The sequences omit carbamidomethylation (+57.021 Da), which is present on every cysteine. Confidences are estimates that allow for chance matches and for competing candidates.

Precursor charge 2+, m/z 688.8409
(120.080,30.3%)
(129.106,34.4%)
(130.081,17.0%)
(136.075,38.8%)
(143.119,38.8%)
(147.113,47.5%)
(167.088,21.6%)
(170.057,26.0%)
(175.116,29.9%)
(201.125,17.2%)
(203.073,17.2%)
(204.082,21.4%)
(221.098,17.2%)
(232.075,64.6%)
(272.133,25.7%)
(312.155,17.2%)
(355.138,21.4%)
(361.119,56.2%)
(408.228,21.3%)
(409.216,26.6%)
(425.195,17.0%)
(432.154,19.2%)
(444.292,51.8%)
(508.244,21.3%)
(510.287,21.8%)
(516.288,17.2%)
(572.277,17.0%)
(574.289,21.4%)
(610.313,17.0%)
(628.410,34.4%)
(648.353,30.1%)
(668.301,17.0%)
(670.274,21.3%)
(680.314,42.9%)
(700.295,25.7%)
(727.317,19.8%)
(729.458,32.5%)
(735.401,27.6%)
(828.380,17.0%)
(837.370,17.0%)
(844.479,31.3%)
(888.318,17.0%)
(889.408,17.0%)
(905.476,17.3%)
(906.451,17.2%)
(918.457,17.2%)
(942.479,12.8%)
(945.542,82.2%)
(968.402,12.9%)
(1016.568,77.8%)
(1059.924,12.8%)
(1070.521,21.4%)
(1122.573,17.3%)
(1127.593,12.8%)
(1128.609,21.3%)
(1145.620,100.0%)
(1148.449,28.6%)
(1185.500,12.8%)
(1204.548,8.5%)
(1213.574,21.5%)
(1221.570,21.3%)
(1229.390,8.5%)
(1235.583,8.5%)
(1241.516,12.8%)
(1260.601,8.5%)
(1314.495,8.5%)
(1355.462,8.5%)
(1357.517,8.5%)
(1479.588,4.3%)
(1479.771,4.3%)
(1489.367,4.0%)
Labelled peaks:
* 175.116 = y1
* 204.082 = a2
* 232.075 = b2
* 361.119 = b3
* 432.154 = b4
* 444.292 = y4
* 628.410 = y6
* 729.458 = y7
* 844.479 = y8
* 945.542 = y9
* 1016.568 = y10
* 1127.593 = y11-18
* 1128.609 = y11-17
* 1145.620 = y11
Candidate: ACEATDTAIGLVR
How sure: fairly high
PTMs: only the fixed ones; Chemical formula: C56H97N17O21S; Monoisotopic mass: 1375.6766 Da; Backbone bonds with an ion: 8 of 12; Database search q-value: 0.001; Protein: Phosphoglycerate mutase (A0A1Z5LD41); Protein positions: 178-190; Precursor neutral mass: 1375.667 Da; Residues whose order the peaks leave open: A1-C2, A8-I9, G10-V12

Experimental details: Derived from Ornithodoros moubata. Recorded for this sample: material: saliva; time: adult. Proteolytic enzyme: trypsin. MS/MS acquired on TripleTOF 6600.